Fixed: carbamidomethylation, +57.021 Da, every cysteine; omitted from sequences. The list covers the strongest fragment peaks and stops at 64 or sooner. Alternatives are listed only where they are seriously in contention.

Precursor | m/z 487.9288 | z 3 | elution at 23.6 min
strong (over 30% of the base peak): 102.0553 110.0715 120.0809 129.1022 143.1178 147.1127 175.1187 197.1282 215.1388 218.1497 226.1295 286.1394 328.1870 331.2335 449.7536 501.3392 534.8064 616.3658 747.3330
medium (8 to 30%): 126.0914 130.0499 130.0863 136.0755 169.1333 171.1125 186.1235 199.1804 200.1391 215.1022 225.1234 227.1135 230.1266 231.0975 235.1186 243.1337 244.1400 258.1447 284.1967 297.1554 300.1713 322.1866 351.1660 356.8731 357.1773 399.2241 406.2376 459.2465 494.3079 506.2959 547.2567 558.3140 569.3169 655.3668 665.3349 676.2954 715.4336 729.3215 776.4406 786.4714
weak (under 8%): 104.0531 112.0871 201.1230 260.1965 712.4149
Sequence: GKMTQ(deam)EAVDGILAK
Assignment confidence: 0.95
Mods: deamidation on Q5 | Formula: C62H108N16O22S | Intensity explained: 42% | Cleavages seen: 9 of 13 | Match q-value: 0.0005 | Observed mass: 1460.765 Da
Peak assignments: 147.1127 [y1]; 218.1497 [y2]; 331.2335 [y3]; 501.3392 [y5]; 616.3658 [y6]; 715.4336 [y7]; 786.4714 [y8]; 186.1235 [b2]; 547.2567 [b5]; 676.2954 [b6]; 747.3330 [b7]; 129.1022 [y1-H2O]; 130.0863 [y1-NH3]; 200.1391 [y2-H2O]; 201.1230 [y2-NH3]; 300.1713 [y6-NH3^2]; 729.3215 [b7-H2O]; 284.1967 [int(GIL)]; 286.1394 [int(AVD)]; 399.2241 [int(DGIL)]; 102.0553 [imm E]; 104.0531 [imm M]

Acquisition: Sample: Roseburia intestinalis L1-82. Conditions of this sample: strain: L1-82; genome: PRJNA30005; medium: YCFA with 0.5% glucose; time: mid-exponential phase. The sample was digested using trypsin. Instrument and fragmentation method: Q Exactive, HCD.